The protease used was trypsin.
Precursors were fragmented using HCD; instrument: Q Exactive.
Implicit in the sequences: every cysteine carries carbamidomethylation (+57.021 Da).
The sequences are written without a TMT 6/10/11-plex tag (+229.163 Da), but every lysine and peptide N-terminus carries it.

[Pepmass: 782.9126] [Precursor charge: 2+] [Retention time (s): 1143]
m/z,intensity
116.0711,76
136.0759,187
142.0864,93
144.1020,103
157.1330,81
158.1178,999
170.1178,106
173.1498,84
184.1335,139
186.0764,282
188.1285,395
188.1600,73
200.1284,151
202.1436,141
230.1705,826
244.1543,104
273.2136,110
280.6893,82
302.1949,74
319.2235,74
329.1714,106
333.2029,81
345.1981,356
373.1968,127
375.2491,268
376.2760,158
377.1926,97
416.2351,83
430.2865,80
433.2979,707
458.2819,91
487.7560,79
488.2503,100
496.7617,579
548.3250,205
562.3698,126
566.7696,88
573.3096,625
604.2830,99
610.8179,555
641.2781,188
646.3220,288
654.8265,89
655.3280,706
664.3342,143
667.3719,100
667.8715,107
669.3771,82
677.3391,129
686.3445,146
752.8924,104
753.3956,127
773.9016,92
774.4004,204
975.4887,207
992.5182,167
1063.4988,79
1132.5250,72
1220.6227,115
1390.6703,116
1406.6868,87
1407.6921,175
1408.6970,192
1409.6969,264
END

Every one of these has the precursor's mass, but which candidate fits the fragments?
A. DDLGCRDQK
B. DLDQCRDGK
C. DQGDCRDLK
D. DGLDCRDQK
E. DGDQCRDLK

B. Compare the matched b and y ions: 7 for A, 12 for B, 4 for C, 4 for D and 4 for E.

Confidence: 98%
Assignments:
230.1705 → cleaved tag
345.1981 → b(1)
376.2760 → y(1)
430.2865 → a(2)
433.2979 → y(2)
458.2819 → b(2)
487.7560 → y(6)-H2O^2
488.2503 → y(6)-NH3^2
496.7617 → y(6)^2
548.3250 → y(3)
566.7696 → b(7)^2
573.3096 → b(3)
610.8179 → y(8)^2
773.9016 → p-H2O^2
774.4004 → p-NH3^2
975.4887 → y(6)-NH3
992.5182 → y(6)
1132.5250 → b(7)
1220.6227 → y(8)